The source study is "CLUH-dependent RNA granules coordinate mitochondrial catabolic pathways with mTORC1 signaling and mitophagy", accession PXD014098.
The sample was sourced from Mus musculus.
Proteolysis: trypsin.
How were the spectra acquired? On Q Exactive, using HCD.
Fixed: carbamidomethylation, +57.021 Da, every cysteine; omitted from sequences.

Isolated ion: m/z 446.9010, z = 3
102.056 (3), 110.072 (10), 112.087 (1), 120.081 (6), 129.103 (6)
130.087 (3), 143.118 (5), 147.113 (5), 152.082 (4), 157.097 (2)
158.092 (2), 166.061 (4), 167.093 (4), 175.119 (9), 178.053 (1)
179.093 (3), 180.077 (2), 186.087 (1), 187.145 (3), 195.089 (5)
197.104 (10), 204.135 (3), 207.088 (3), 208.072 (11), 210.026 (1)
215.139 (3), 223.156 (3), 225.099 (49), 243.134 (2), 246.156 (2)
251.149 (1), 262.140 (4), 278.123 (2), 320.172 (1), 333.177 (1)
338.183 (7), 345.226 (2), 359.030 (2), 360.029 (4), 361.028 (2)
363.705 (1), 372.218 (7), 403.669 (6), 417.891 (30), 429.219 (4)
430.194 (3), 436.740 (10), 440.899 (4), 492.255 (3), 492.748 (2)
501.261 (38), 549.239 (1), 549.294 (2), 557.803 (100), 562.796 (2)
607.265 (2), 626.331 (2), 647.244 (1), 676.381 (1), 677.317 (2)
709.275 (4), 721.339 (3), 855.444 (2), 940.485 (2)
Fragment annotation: 175.119 y1 +R, 246.156 y2 +A, 345.226 y3 +V, 372.218 y6++ +NQR, 436.740 y7++ +E, 501.261 y8++ +E, 557.803 y9++ +I, 626.331 y10++ +H, 417.891 y10+++, 225.099 b2 +SH, 338.183 b3 +I, 158.092 y1-NH3, 363.705 y6-NH3++, 855.444 y7-NH3, 492.255 y8-H2O++, 492.748 y8-NH3++, 549.294 y9-NH3++, 207.088 b2-H2O, 320.172 b3-H2O, 197.104 a2, 440.899 prec-H2O+++, 215.139 internal IE-CO, 223.156 internal HI-CO, 243.134 internal IE, 251.149 internal HI, 102.056 imm. E, 110.072 imm. H, 112.087 imm. R-NH3
Matches:
  SHIEENQRVAR 0.99
Modifications: none; Chemical formula: C54H91N21O19; Intensity explained: 73%; Bond coverage: 8 of 10; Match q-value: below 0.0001; Protein match: Regulator of microtubule dynamics protein 3 (Rmdn3, Q3UJU9); Protein's organism: Mus musculus